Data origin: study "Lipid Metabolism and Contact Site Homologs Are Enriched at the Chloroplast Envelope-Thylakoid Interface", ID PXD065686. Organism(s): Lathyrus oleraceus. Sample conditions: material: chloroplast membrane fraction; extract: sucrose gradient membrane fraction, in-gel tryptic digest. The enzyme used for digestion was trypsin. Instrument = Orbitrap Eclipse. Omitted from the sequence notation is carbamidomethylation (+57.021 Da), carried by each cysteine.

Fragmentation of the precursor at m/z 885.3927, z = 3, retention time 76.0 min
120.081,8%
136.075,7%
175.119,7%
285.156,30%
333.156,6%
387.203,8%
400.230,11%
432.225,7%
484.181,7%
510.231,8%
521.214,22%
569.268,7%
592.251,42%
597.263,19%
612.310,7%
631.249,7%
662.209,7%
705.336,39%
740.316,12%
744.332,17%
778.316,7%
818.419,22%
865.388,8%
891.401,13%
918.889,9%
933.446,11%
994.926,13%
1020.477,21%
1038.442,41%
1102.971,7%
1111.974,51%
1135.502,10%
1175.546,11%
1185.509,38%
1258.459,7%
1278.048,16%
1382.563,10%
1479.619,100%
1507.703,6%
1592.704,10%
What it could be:
  VGQFFSGSDHLPSCDSDIIAGCER 99%
Mods: only the fixed ones | Elemental formula: C111H168N32O40S2 | Calculated monoisotopic mass: 2653.1537 Da | Precursor mass error: +1.0 ppm | Matched intensity: 81% | Bonds covered: 17 of 23 | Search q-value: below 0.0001 | Residues the ladder does not order: G2-Q3, G7-D9, S13-C14, G21-E23
Annotation:
120.081,8% [immonium F]
136.075,7% [unassigned]
175.119,7% [y_1]
285.156,30% [b_3]
333.156,6% [int GQF]
387.203,8% [unassigned]
400.230,11% [unassigned]
432.225,7% [b_4]
484.181,7% [unassigned]
510.231,8% [int QFFS]
521.214,22% [y_4]
569.268,7% [unassigned]
592.251,42% [y_5]
597.263,19% [unassigned]
612.310,7% [unassigned]
631.249,7% [unassigned]
662.209,7% [int PSCDSD]
705.336,39% [y_6]
740.316,12% [y_13^2+]
744.332,17% [unassigned]
778.316,7% [unassigned]
818.419,22% [y_7]
865.388,8% [y_15^2+]
891.401,13% [unassigned]
918.889,9% [unassigned]
933.446,11% [y_8]
994.926,13% [y_18^2+]
1020.477,21% [y_9]
1038.442,41% [y_19^2+]
1102.971,7% [y_20-H2O^2+]
1111.974,51% [y_20^2+]
1135.502,10% [y_10]
1175.546,11% [b_11]
1185.509,38% [y_21^2+]
1258.459,7% [unassigned]
1278.048,16% [y_23^2+]
1382.563,10% [y_12]
1479.619,100% [y_13]
1507.703,6% [unassigned]
1592.704,10% [y_14]